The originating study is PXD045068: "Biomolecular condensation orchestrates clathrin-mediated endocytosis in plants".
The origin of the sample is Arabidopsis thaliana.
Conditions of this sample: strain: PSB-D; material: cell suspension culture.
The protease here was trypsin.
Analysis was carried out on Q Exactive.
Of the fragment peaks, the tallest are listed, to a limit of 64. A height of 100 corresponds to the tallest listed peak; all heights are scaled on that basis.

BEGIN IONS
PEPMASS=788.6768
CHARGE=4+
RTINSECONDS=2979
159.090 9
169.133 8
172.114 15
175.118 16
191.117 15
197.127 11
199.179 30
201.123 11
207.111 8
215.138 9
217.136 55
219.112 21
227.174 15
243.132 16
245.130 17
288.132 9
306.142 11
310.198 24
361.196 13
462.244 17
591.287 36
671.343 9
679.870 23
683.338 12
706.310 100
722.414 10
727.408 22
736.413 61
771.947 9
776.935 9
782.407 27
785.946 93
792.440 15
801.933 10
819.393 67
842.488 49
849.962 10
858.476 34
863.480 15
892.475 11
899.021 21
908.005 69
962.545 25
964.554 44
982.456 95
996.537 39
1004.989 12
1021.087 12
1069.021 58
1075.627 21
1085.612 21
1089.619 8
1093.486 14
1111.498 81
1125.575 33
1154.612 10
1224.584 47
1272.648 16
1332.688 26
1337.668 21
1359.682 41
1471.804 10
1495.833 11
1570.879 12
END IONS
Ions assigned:
- y1, 175.118
- y2, 361.196
- y3, 462.244
- y4, 591.287
- y5, 706.310
- y6, 819.393
- y7, 982.456
- y8, 1111.498
- y9, 1224.584
- y10, 1337.668
- b2, 245.130
- b10, 1089.619
- b15++, 801.933
- b16++, 858.476
- b17++, 908.005
- b18++, 964.554
- b19++, 1021.087
- b20++, 1085.612
- y8-H2O, 1093.486
- b16-NH3++, 849.962
- a2, 217.136
- int. PV-CO, 169.133
- int. PV, 197.127
- int. IL-CO, 199.179
- int. IS, 201.123
- int. LE-CO, 215.138
- int. IL, 227.174
- int. LE, 243.132
- int. TW, 288.132
- immonium W, 159.090
Proposed sequence: MIPVLVHNGKPISESLVILEYIDETWR [confident]
Molecular formula: C145H231N35O41S | Calculated mass: 3150.6787 Da | Mass error: -0.2 ppm | Measured neutral mass: 3150.678 Da
Further peaks fit a co-eluting peptide: FASFETIVEMIYK (2+), giving b2 219.112, b3 306.142, y5 683.338, y6 782.407, y8 996.537, y9 1125.575, y10 1272.648, y11 1359.682